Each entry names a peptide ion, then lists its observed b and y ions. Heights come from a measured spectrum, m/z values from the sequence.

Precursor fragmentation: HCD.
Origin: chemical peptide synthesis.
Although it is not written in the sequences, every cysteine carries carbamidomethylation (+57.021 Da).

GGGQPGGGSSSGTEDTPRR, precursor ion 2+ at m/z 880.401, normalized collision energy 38
115.050 / 0.070 [b2]
172.072 / 0.190 [b3]
175.119 / 0.690 [y1]
300.130 / 0.210 [b4]
331.220 / 0.010 [y2]
397.183 / 0.080 [b5]
428.273 / 0.160 [y3]
454.204 / 0.010 [b6]
509.749 / 0.020 [y9^2+]
511.226 / 0.030 [b7]
529.320 / 1.000 [y4]
553.265 / 0.020 [y10^2+]
568.247 / 0.050 [b8]
596.781 / 0.040 [y11^2+]
625.292 / 0.050 [y12^2+]
644.347 / 0.100 [y5]
653.803 / 0.090 [y13^2+]
655.279 / 0.020 [b9]
682.313 / 0.060 [y14^2+]
730.840 / 0.980 [y15^2+]
773.390 / 0.020 [y6]
823.380 / 0.080 [y17^2+]
851.891 / 0.020 [y18^2+]
931.459 / 0.040 [y8]
1018.491 / 0.060 [y9]
1105.523 / 0.020 [y10]
1231.482 / 0.080 [b15]
1306.598 / 0.020 [y13]
1363.620 / 0.040 [y14]
1460.672 / 0.100 [y15]
1585.684 / 0.040 [b18]

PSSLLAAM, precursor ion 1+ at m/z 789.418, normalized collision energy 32
150.058 / 0.040 [y1]
185.092 / 0.200 [b2]
221.095 / 0.070 [y2]
272.124 / 0.630 [b3]
292.133 / 0.020 [y3]
385.208 / 1.000 [b4]
405.217 / 0.020 [y4]
498.292 / 0.460 [b5]
569.329 / 0.470 [b6]
640.366 / 0.180 [b7]

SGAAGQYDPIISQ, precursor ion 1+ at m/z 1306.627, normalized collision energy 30
145.061 / 0.030 [b2]
147.076 / 0.140 [y1]
216.098 / 0.230 [b3]
234.108 / 0.160 [y2]
287.135 / 0.200 [b4]
344.156 / 0.140 [b5]
347.193 / 0.270 [y3]
472.215 / 0.410 [b6]
557.329 / 1.000 [y5]
635.278 / 0.390 [b7]
672.356 / 0.090 [y6]
750.305 / 0.770 [b8]
835.420 / 0.040 [y7]
847.358 / 0.090 [b9]
960.442 / 0.570 [b10]
1073.526 / 0.240 [b11]
1160.558 / 0.050 [b12]

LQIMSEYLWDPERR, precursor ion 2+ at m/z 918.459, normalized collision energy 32
175.119 / 0.255 [y1]
242.150 / 0.362 [b2]
331.220 / 0.149 [y2]
355.234 / 0.149 [b3]
486.274 / 0.021 [b4]
557.315 / 1.000 [y4]
567.788 / 0.064 [y8^2+]
672.342 / 0.043 [y5]
675.826 / 0.043 [y10^2+]
702.349 / 0.043 [b6]
797.888 / 0.064 [y12^2+]
858.422 / 0.021 [y6]
861.917 / 0.021 [y13^2+]
865.412 / 0.064 [b7]
978.496 / 0.064 [b8]
1279.603 / 0.064 [b10]
1350.644 / 0.021 [y10]
1481.684 / 0.043 [y11]
1661.799 / 0.043 [b13]

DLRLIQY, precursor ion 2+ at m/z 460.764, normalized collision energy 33
182.081 / 0.610 [y1]
229.118 / 0.030 [b2]
249.655 / 0.010 [b4^2+]
310.140 / 0.050 [y2]
385.219 / 0.380 [b3]
498.303 / 0.770 [b4]
611.388 / 1.000 [b5]
692.409 / 0.100 [y5]
739.446 / 0.490 [b6]

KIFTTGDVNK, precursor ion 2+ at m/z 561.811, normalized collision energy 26
147.113 / 0.060 [y1]
242.186 / 0.170 [b2]
261.156 / 0.080 [y2]
360.224 / 0.140 [y3]
389.255 / 0.060 [b3]
490.302 / 0.030 [b4]
532.273 / 0.070 [y5]
591.350 / 0.030 [b5]
633.320 / 0.100 [y6]
734.368 / 0.230 [y7]
763.398 / 0.150 [b7]
862.467 / 0.090 [b8]
881.436 / 1.000 [y8]
976.510 / 0.090 [b9]
994.520 / 0.450 [y9]

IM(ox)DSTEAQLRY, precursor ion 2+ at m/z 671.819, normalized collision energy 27
182.081 / 0.020 [y1]
261.127 / 0.400 [b2]
338.182 / 0.150 [y2]
376.154 / 0.210 [b3]
451.266 / 0.150 [y3]
463.186 / 0.080 [b4]
564.233 / 0.020 [b5]
579.325 / 0.170 [y4]
581.282 / 0.110 [b10^2+]
615.277 / 0.230 [y10^2+]
650.362 / 0.310 [y5]
693.276 / 0.020 [b6]
764.313 / 0.010 [b7]
779.405 / 0.230 [y6]
880.452 / 0.270 [y7]
892.372 / 0.020 [b8]
967.484 / 0.300 [y8]
1082.511 / 1.000 [y9]
1229.547 / 0.120 [y10]

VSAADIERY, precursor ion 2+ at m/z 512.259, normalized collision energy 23
182.081 / 0.080 [y1]
187.108 / 0.570 [b2]
258.145 / 0.110 [b3]
329.182 / 0.170 [b4]
338.182 / 0.060 [y2]
383.690 / 0.020 [y6^2+]
419.209 / 0.180 [y7^2+]
421.722 / 0.100 [b8^2+]
444.209 / 0.100 [b5]
462.725 / 0.150 [y8^2+]
467.225 / 0.210 [y3]
557.293 / 0.040 [b6]
580.309 / 0.200 [y4]
686.336 / 0.010 [b7]
695.336 / 0.600 [y5]
766.373 / 0.540 [y6]
837.410 / 1.000 [y7]
842.437 / 0.040 [b8]
924.442 / 0.620 [y8]

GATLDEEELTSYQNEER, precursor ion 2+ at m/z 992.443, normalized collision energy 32
175.119 / 0.180 [y1]
230.114 / 0.310 [b3]
304.162 / 0.140 [y2]
343.198 / 0.030 [b4]
433.204 / 0.070 [y3]
458.225 / 0.030 [b5]
547.247 / 0.180 [y4]
587.267 / 0.050 [b6]
675.306 / 0.170 [y5]
716.310 / 0.040 [b7]
821.347 / 0.040 [y13^2+]
838.369 / 0.310 [y6]
845.352 / 0.080 [b8]
925.401 / 0.660 [y7]
958.436 / 0.030 [b9]
1026.449 / 1.000 [y8]
1139.533 / 0.520 [y9]
1268.575 / 0.440 [y10]
1397.618 / 0.340 [y11]
1526.661 / 0.190 [y12]
1641.688 / 0.300 [y13]

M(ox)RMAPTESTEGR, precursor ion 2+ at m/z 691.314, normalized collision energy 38
175.119 / 0.286 [y1]
232.140 / 0.857 [y2]
361.183 / 0.071 [y3]
438.707 / 0.143 [y8^2+]
549.263 / 0.428 [y5]
617.796 / 0.286 [y11^2+]
678.305 / 0.071 [y6]
779.353 / 0.071 [y7]
833.364 / 0.071 [b7]
876.406 / 1.000 [y8]
947.443 / 0.428 [y9]
1078.483 / 0.643 [y10]